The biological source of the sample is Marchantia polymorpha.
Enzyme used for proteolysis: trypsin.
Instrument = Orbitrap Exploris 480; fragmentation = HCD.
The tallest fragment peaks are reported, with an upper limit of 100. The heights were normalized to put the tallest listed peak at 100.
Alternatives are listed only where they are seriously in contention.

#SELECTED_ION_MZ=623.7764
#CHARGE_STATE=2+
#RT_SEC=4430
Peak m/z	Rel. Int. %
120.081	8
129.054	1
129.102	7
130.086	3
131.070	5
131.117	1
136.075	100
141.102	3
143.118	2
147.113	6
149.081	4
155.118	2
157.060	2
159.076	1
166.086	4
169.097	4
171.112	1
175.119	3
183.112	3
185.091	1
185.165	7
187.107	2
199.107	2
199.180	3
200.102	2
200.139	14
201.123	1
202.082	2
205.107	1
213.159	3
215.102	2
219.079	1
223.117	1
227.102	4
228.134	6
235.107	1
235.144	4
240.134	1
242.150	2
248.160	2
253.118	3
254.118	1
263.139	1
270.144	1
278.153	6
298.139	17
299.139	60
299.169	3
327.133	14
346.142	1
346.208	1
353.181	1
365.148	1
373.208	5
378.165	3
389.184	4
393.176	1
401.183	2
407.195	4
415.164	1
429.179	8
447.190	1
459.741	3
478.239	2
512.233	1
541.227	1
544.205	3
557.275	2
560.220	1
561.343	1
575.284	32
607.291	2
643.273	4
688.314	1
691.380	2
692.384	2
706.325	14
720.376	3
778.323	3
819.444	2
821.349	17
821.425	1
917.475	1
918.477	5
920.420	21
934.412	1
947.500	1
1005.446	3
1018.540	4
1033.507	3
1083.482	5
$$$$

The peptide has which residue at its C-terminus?
K = lysine.

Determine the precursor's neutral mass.
1245.538 Da, found by subtracting 1.00728 from the m/z and multiplying the difference by 2.

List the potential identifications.
#1 YYVDMPAEMK (0.99)

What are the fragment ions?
{"y1-H2O": 129.102, "y1-NH3": 130.086, "immonium Y": 136.075, "internal PA-CO": 141.102, "y1": 147.113, "internal PA": 169.097, "internal VD-CO": 187.107, "internal VD": 215.102, "internal YV-CO": 235.144, "internal YV": 263.139, "y2": 278.153, "internal PAE": 298.139, "a2": 299.139, "b2": 327.133, "internal VDM": 346.142, "internal YVD": 378.165, "y3-H2O": 389.184, "y3": 407.195, "internal DMPA": 415.164, "internal MPAE": 429.179, "b4": 541.227, "y5-H2O": 557.275, "y5": 575.284, "y6-H2O": 688.314, "y6": 706.325, "y7": 821.349, "y8": 920.420, "y9": 1083.482}

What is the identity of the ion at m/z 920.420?
The peak at m/z 920.420 belongs to y8, i.e. the last 8 residues (VDMPAEMK), charge 1+.

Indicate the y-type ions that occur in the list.
y1, y2, y3, y5, y6, y7, y8 and y9.

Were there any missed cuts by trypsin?
None present.

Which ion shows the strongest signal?
m/z 136.075 is assigned as immonium Y, that is, the immonium ion of tyrosine.